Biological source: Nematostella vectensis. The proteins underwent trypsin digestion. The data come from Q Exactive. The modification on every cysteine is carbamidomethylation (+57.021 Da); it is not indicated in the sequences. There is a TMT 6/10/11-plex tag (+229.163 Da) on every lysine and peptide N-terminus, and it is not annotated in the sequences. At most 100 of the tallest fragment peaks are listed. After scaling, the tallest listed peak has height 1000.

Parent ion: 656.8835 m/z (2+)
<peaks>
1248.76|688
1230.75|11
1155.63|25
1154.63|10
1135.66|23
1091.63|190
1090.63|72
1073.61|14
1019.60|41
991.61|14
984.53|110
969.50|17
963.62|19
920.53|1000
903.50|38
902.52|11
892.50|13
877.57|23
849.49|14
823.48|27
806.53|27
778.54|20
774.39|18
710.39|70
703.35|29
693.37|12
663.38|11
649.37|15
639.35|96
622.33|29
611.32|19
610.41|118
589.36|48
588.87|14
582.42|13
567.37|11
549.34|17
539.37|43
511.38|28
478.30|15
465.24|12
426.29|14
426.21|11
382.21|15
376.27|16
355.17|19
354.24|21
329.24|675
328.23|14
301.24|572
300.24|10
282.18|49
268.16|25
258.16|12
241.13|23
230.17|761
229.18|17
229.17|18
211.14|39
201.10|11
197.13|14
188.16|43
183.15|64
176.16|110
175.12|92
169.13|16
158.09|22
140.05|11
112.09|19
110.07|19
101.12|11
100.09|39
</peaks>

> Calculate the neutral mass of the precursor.
Using (m/z − 1.00728) × 2, the mass is 1311.752 Da.

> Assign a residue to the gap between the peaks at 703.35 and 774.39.
The spacing of 71.04 matches alanine (A), whose residue mass is 71.04.

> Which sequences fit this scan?
VPIAPVANM[Oxidation]R 99%

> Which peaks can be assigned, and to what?
- y9-CH4SO, 920.53
- tag ion, 230.17
- b1, 329.24
- a1, 301.24
- b4, 610.41
- y9, 984.53
- y6-CH4SO, 639.35
- y1, 175.12
- y7-CH4SO, 710.39
- internal PIA, 282.18
- b3, 539.37
- y6, 703.35
- a3, 511.38
- y8-CH4SO, 823.48
- b6, 806.53
- internal APV, 268.16
- b7, 877.57
- y1-NH3, 158.09
- a6, 778.54
- Imm-R-NH3, 112.09
- a8, 963.62
- y7, 774.39
- internal PIAPVA, 549.34
- internal PVAN, 382.21
- internal PIAPV, 478.30
- b2, 426.29
- b8, 991.61
- a4, 582.42
- y2-CH4SO, 258.16